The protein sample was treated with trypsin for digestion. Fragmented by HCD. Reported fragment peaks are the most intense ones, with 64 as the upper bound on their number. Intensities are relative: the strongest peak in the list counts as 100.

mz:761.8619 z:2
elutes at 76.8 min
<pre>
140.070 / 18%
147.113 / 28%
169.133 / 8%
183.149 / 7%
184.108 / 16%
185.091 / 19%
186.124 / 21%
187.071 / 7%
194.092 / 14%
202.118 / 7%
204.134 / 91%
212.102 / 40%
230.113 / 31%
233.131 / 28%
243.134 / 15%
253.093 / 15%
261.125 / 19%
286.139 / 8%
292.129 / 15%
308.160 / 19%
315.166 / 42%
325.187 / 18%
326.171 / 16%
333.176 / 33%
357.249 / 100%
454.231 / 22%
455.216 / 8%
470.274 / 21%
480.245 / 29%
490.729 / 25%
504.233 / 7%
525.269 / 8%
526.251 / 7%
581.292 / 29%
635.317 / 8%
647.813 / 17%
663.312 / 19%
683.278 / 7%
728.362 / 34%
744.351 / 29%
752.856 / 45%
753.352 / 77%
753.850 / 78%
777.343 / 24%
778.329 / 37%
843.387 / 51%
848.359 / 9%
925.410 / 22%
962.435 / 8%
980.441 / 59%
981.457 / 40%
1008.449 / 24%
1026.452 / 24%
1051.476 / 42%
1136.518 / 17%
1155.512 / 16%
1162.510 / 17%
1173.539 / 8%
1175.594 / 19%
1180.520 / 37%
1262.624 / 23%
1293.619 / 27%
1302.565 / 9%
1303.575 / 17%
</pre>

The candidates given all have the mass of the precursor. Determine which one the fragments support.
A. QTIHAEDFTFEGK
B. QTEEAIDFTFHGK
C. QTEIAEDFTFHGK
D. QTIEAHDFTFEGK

D, QTIEAHDFTFEGK. Match counts for b and y ions: 10 for A, 4 for B, 8 for C and 14 for D.

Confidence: almost certain, 99%
Fragment ions:
y1 147.113
y2 204.134
y3 333.176
y4 480.245
y5 581.292
y6 728.362
y7 843.387
y8 980.441
y8^2 490.729
y9 1051.476
y9^2 526.251
y10 1180.520
y11 1293.619
b2 230.113
y2-H2O 186.124
y3-H2O 315.166
y8-H2O 962.435
y10-H2O 1162.510
b2-H2O 212.102
b3-H2O 325.187
b3-NH3 326.171
b4-H2O 454.231
b4-NH3 455.216
b5-H2O 525.269
b6-NH3 663.312
b7-H2O 777.343
b7-NH3 778.329
b8-NH3 925.410
b9-NH3 1026.452
b10-NH3 1173.539
b11-NH3 1302.565
a2 202.118
prec-H2O^2 752.856
prec-NH3^2 753.352
internal-EG 187.071
internal-IE 243.134
internal-HD 253.093
prec-NH3^2 M+1 753.850